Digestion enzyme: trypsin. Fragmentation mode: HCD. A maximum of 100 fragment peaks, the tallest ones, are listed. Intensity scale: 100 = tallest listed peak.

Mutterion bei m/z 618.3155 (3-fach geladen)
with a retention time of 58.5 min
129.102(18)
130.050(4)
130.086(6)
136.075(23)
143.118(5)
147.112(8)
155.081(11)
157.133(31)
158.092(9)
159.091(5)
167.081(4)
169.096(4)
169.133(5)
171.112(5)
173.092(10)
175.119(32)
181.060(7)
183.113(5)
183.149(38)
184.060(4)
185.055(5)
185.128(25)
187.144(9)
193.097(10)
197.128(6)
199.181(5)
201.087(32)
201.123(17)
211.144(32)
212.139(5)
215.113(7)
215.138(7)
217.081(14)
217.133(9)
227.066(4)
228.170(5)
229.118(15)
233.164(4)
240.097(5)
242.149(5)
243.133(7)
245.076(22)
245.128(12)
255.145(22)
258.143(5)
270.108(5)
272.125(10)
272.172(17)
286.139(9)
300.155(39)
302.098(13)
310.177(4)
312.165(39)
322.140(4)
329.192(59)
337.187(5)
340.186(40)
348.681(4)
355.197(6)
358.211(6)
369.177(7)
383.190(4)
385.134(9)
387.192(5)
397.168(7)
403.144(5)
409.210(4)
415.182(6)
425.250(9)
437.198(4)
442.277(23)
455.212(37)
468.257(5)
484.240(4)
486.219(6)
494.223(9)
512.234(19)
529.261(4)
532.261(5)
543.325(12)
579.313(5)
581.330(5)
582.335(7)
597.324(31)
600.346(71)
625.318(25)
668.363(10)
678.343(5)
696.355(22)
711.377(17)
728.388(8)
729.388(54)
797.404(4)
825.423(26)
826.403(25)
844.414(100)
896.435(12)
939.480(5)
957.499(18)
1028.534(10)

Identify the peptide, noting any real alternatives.
1. PLEDGLAEAIDEGTIGPR (confidence 99%)

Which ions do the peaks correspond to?
143.12 is GL-CO internal; 155.08 is GP internal; 157.13 is LA-CO internal; 158.09 is y1-NH3+; 171.11 is GL internal; 173.09 is AE-CO internal; 175.12 is y1+; 183.15 is a2+; 185.13 is LA internal; 187.14 is TI-CO internal; 197.13 is TI-H2O internal; 201.09 is AE internal; 201.12 is ID-CO internal; 211.14 is b2+; 215.14 is TI internal; 217.08 is ED-CO internal; 227.07 is ED-H2O internal; 229.12 is ID internal; 242.15 is GLA internal; 243.13 is LE internal; 245.08 is ED internal; 255.15 is y2-NH3+; 272.13 is AEA internal; 272.17 is y2+; 286.14 is DGL internal; 300.16 is AID internal; 302.10 is EDG internal; 312.17 is y3-NH3+; 329.19 is y3+; 340.19 is b3+; 403.14 is DEGT internal; 415.18 is LEDG internal; 425.25 is y4-NH3+; 437.20 is b4-H2O+; 442.28 is y4+; 455.21 is b4+; 484.24 is a5+; 494.22 is b5-H2O+; 512.23 is b5+; 543.33 is y5+; 582.34 is y6-H2O+; 597.32 is a6+; 600.35 is y6+; 625.32 is b6+; 668.36 is a7+; 678.34 is b7-H2O+; 696.36 is b7+; 711.38 is y7-H2O+; 729.39 is y7+; 826.40 is y8-H2O+; 844.41 is y8+; 896.44 is b9+; 939.48 is y9-H2O+; 957.50 is y9+; 1028.53 is y10+

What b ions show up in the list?
b2, b3, b4, b5, b6, b7 and b9.

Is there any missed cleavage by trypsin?
No missed sites.

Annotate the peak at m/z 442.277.
mz=442.277; ion=y4+; description=the last 4 residues (IGPR), charge 1+

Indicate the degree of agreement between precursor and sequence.
The expected m/z is 618.3144, making the error +1.8 ppm.